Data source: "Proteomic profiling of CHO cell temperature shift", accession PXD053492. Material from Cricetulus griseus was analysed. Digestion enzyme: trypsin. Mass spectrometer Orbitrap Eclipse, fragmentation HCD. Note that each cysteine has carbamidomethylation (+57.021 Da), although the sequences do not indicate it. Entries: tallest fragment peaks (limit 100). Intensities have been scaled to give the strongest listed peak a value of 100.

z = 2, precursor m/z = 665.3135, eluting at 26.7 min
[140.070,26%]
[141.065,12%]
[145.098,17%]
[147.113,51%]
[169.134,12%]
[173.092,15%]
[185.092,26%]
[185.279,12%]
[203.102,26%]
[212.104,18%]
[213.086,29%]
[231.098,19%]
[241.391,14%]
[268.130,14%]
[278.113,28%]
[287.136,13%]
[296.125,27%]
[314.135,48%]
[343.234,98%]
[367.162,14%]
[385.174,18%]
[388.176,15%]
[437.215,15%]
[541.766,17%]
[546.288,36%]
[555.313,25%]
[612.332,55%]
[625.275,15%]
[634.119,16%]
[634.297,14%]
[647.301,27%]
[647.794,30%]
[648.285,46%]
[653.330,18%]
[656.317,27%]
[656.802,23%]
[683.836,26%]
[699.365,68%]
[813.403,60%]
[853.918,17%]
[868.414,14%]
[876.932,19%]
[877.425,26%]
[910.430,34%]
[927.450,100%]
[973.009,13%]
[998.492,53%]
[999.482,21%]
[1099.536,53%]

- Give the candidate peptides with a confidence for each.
  ETTANNSGPDPVK
Conf.: 99%

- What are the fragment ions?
  145.10 TA-28 internal, 147.11 y1, 173.09 TA internal, 203.10 a2, 213.09 b2-18, 231.10 b2, 287.14 TAN internal, 314.14 b3-18, 343.23 y3, 367.16 GPDP internal, 385.17 b4-18, 541.77 y11-17^2, 555.31 y5, 612.33 y6, 656.32 precursor-18^2, 656.80 precursor-17^2, 699.37 y7, 813.40 y8, 910.43 y9-17, 927.45 y9, 998.49 y10, 1099.54 y11

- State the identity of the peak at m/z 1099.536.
  m/z: 1099.536 | Ion: y11 | Description: the last 11 residues (TANNSGPDPVK), charge 1+